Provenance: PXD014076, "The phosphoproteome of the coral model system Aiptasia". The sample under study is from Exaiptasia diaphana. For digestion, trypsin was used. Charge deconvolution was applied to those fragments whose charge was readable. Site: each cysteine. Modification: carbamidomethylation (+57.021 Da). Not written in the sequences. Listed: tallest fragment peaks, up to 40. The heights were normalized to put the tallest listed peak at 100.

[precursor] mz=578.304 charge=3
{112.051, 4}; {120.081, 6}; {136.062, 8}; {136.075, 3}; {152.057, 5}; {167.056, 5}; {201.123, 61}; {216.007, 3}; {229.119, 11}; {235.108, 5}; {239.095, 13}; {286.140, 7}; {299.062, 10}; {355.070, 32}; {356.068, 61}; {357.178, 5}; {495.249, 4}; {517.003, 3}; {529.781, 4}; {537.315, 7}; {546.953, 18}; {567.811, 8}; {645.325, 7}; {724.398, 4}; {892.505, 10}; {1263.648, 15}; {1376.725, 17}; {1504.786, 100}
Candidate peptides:
* DIGAIENQGQAVSFRK | 90%
Modifications: none | Share of listed intensity explained: 59% | Bond coverage: 7 of 15 | Protein: Apyrase (A0A913XH03) | Position in protein: 324-339 | Neutral mass: 1731.890 Da
Fragment matches:
{112.051, 4} "?"; {120.081, 6} "F immonium"; {136.062, 8} "?"; {136.075, 3} "?"; {152.057, 5} "?"; {167.056, 5} "?"; {201.123, 61} "a2"; {216.007, 3} "?"; {229.119, 11} "b2"; {235.108, 5} "SF internal"; {239.095, 13} "?"; {286.140, 7} "b3"; {299.062, 10} "?"; {355.070, 32} "?"; {356.068, 61} "?"; {357.178, 5} "b4"; {495.249, 4} "?"; {517.003, 3} "?"; {529.781, 4} "?"; {537.315, 7} "y4"; {546.953, 18} "?"; {567.811, 8} "y10++"; {645.325, 7} "?"; {724.398, 4} "y13++"; {892.505, 10} "y8"; {1263.648, 15} "y11"; {1376.725, 17} "y12"; {1504.786, 100} "y14"